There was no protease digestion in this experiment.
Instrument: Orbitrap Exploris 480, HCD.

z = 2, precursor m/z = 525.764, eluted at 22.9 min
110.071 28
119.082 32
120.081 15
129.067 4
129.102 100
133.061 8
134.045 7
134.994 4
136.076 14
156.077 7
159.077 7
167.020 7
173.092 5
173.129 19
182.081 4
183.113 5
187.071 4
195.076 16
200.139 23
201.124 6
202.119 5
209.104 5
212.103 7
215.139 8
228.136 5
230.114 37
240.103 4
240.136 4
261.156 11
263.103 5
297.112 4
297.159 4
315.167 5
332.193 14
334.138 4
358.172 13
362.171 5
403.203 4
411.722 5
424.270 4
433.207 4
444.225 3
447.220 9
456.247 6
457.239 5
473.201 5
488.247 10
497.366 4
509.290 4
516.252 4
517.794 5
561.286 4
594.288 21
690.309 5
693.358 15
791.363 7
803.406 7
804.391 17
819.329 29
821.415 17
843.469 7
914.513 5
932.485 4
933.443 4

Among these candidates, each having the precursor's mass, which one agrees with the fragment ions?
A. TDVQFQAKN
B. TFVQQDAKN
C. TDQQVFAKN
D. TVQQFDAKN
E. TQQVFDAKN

E fits best. b and y ions matched in the spectrum: 3 for A, 4 for B, 5 for C, 7 for D and 10 for E.

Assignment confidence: high
Annotation: {"b2": 230.114, "y5": 594.288, "y7": 821.415, "y7-NH3": 804.391, "immonium F": 120.081, "y6": 693.358, "y3": 332.193, "b3": 358.172, "y2": 261.156, "y4": 447.220, "y1": 133.061, "y7-H2O": 803.406, "b2-H2O": 212.103, "int. VFD": 362.171, "b4": 457.239, "a2": 202.119, "y3-NH3": 315.167, "int. VFDA": 433.207, "int. FDA": 334.138}